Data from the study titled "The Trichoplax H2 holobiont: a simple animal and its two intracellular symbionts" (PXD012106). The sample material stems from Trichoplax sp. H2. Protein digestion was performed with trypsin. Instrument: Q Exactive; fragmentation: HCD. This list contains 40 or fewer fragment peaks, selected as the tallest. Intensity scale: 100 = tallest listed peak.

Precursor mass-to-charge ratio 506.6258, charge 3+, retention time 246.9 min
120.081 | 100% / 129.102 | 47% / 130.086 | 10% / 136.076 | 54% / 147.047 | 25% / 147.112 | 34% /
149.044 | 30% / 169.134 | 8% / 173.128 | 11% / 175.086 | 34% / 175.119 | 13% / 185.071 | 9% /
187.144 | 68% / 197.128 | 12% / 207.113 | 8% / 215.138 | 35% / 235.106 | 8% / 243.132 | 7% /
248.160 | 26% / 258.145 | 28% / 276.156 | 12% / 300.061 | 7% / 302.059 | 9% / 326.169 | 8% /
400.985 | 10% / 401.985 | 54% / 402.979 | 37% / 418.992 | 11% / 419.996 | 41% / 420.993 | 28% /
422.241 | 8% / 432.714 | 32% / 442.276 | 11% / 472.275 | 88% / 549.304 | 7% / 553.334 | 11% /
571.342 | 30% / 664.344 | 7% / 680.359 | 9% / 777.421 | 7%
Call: TIVSGLVNYVPVEK
Est. probability: 90%
Mods: none
Elemental formula: C70H116N16O21
Calculated mass: 1516.8501 Da
Precursor mass error: +3.6 ppm
Matched intensity: 44%
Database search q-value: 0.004
Measured neutral mass: 1516.856 Da
What each peak is:
y(4)	472.275
a(2)	187.144
immonium Y	136.076
y(1)-H2O	129.102
b(2)	215.138
y(1)	147.112
b(6)	571.342
y(2)-H2O	258.145
b(2)-H2O	197.128
y(2)	276.156
b(6)-H2O	553.334
y(1)-NH3	130.086
internal PVE	326.169